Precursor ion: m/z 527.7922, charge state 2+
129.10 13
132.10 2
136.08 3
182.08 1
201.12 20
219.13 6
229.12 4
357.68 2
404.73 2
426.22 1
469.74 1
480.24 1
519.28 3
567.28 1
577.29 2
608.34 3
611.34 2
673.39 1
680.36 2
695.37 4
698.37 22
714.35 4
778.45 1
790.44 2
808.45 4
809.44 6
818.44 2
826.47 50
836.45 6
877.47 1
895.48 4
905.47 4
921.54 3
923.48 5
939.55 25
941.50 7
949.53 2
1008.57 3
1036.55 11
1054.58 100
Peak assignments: 132.10 (y1 +L), 219.13 (y2 +S), 611.34 (y5 +KTY), 698.37 (y6 +S), 826.47 (y7 +K), 939.55 (y8 +I), 229.12 (b2 +DI), 673.39 (b6), 836.45 (b7 +Y), 923.48 (b8 +S), 680.36 (y6-H2O), 808.45 (y7-H2O), 809.44 (y7-NH3), 404.73 (y7-H2O 2+), 921.54 (y8-H2O), 818.44 (b7-H2O), 905.47 (b8-H2O), 201.12 (a2), 895.48 (a8), 519.28 (prec-NH3 2+), 1054.58 (prec), 480.24 (SKTY internal), 136.08 (Imm-Y)
Best hit: DIKSKTYSL [0.99]
Calculated monoisotopic mass: 1053.5706 Da; Precursor error: -0.7 ppm; Matched intensity: 82%; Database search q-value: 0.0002; Protein: E3 ubiquitin-protein ligase RNF8 (RNF8, O76064); Taxon: Homo sapiens; Measured neutral mass: 1053.570 Da

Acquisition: Sample from Homo sapiens. Sample conditions: strain: C8166; material: T cell line cells; treatment: uninfected; extract: HLA class I-bound peptides (W6/32 immunoprecipitation). Note that the peptides were measured with no protease digestion. Which instrument? Orbitrap Fusion Lumos.